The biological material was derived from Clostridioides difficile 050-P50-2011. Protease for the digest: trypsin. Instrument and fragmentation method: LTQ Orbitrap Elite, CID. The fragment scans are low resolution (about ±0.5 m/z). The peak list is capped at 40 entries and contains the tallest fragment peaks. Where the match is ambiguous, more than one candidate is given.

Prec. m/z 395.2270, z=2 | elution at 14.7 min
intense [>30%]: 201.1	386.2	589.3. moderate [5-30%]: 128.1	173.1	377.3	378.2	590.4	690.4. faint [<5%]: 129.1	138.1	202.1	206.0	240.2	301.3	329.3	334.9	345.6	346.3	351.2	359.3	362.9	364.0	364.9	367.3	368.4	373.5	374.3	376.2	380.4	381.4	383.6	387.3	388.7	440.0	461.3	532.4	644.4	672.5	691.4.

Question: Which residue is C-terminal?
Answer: K, that is, lysine.

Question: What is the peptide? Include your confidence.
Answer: VTGASINK - almost certain, 99%

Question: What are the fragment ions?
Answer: a2 = 173.1; b2 = 201.1; b4 = 329.3; parent-18^2 = 386.2; y4 = 461.3; y5 = 532.4; y6 = 589.3; y6 iso1 = 590.4; y7 = 690.4; y7 iso1 = 691.4

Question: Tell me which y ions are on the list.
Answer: y4, y5, y6 and y7.